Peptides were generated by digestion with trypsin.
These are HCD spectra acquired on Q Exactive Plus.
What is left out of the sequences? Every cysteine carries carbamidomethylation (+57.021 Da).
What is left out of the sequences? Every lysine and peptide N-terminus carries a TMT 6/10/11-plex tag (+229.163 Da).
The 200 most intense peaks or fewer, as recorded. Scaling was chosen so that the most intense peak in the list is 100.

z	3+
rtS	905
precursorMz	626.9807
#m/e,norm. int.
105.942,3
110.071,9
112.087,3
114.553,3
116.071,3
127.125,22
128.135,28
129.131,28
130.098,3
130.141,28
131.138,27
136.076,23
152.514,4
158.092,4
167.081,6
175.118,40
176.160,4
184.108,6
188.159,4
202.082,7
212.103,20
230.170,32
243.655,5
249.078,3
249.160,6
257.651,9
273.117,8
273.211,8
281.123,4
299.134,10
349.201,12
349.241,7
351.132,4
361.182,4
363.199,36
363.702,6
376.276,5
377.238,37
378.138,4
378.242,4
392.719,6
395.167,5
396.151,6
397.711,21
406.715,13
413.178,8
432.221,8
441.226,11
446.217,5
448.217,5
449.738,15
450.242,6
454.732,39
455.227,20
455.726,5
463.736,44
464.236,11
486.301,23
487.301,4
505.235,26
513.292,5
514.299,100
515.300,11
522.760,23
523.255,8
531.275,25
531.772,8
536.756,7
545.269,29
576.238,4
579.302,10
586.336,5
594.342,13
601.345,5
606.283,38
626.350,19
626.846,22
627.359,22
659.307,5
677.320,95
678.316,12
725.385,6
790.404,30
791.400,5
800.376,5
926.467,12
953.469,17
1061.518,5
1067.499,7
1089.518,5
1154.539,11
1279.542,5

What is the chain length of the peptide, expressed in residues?
Residues: 15.

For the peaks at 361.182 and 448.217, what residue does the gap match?
With a residue mass of 87.032, serine (S) matches the gap of 87.035.

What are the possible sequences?
FHPNSNYIATGSADR [0.99]

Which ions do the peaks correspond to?
110.07: Imm-H
112.09: Imm-R-NH3
127.13: tag reporter
128.14: tag reporter
129.13: tag reporter
130.14: tag reporter
131.14: tag reporter
136.08: Imm-Y
158.09: y1-NH3
175.12: y1
184.11: int PN-CO
202.08: int NS
212.10: int PN
230.17: intact tag
257.65: b2++
273.12: y2-NH3
281.12: int PNS-H2O
299.13: int PNS
349.24: a1
361.18: y3
363.20: b4++
363.70: b4++ iso1
377.24: b1
378.24: b1 iso1
397.71: b5-H2O++
406.72: b5++
413.18: int PNSN
448.22: y4
454.73: b6-H2O++
455.23: b6-NH3++
455.73: b6-NH3++ iso1
463.74: b6++
464.24: b6++ iso1
486.30: a2
487.30: a2 iso1
505.24: y5
514.30: b2
515.30: b2 iso1
536.76: b7-NH3++
545.27: b7++
576.24: int PNSNY
606.28: y6
659.31: y7-H2O
677.32: y7
725.39: b4
790.40: y8
791.40: y8 iso1
926.47: b6
953.47: y9
1067.50: y10
1089.52: b7
1154.54: y11

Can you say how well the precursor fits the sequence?
Calculated m/z 626.9814 implies an error of -1.1 ppm.

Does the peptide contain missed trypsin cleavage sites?
The peptide contains none.